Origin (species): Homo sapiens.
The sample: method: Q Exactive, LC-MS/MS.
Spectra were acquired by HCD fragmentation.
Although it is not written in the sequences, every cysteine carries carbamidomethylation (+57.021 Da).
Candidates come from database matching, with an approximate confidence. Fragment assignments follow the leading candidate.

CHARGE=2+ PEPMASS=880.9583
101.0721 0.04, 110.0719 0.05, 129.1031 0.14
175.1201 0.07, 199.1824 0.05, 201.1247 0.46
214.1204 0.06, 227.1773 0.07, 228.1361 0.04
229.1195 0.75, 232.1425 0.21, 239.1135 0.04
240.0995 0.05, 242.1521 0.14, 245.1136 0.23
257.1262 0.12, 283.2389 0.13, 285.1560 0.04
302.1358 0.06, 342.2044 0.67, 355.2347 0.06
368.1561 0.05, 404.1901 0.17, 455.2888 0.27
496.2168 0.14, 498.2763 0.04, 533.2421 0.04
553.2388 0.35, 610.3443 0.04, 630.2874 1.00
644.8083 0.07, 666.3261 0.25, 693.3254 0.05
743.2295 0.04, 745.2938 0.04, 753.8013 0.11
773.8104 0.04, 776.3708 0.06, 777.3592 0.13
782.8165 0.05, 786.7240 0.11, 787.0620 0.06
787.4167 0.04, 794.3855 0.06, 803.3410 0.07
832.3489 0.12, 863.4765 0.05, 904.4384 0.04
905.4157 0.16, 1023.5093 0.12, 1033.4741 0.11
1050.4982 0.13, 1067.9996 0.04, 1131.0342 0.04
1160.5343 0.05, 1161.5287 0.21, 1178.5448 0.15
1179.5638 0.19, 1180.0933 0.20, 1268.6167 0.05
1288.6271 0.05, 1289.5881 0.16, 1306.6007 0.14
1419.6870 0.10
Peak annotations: 245.1136 -> y2 +PE; 302.1358 -> y3 +G; 496.2168 -> y5 +HG; 553.2388 -> y6 +G; 666.3261 -> y7 +L; 794.3855 -> y8 +Q; 1050.4982 -> y10 +QQ; 1178.5448 -> y11 +Q; 1419.6870 -> y13 +LQ; 229.1195 -> b2 +DI; 342.2044 -> b3 +L; 455.2888 -> b4 +L; 776.3708 -> y8-H2O; 777.3592 -> y8-NH3; 904.4384 -> y9-H2O; 905.4157 -> y9-NH3; 1033.4741 -> y10-NH3; 1160.5343 -> y11-H2O; 1161.5287 -> y11-NH3; 1289.5881 -> y12-NH3; 644.8083 -> y12-H2O²⁺; 201.1247 -> a2; 199.1824 -> int(IL-CO); 227.1773 -> int(IL); 242.1521 -> int(LQ); 257.1262 -> int(QQ); 355.2347 -> int(LLQ); 101.0721 -> Q immonium; 110.0719 -> H immonium
Candidate peptides:
1) DILLQQQQQLGHGGPE - secure
PTMs: none
Chemical formula: C75H121N23O26
Precursor mass error: +9.5 ppm
Cleavages seen: 11 of 15
Precursor neutral mass: 1759.902 Da
Order not fixed by the main ion series: D1-I2, H12-G13, P15-E16